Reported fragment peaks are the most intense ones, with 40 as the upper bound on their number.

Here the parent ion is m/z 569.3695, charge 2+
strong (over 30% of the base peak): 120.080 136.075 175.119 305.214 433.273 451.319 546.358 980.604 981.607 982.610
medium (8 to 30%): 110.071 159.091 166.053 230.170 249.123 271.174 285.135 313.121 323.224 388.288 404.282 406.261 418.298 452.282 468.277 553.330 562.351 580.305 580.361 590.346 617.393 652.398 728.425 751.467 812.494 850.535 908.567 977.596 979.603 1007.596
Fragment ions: y1 +R (175.119) | b1 +[+304.2071]-F (452.282) | b2 +T (553.330) | b3 +V (652.398) | b4 +V (751.467) | b5 +V (850.535) | y2-17 (271.174) | Imm-F (120.080) | intact tag (305.214)
Call: [+304.2071]-FTVVVLR
Est. probability: 99%
PTMs: a TMTpro tag on the N-terminus
Chemical formula: C48[13C]7H93N11[15N]2O12
Calculated mass: 1136.7242 Da
Explained intensity: 25%
Backbone bonds with an ion: 6 of 6
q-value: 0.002
From protein: Cytosolic phospholipase A2 (Pla2g4a, P47713)
Residues: 20-26
Taxon: Mus musculus
Neutral mass: 1136.724 Da
Residues whose order the peaks leave open: none

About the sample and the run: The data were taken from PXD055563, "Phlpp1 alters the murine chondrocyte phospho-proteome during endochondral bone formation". The sample comes from Mus musculus. Experimental condition: material: chondrocytes; extract: total protein (unenriched); fraction: 09. Protease used: trypsin. The instrument in this experiment was Orbitrap Fusion Lumos.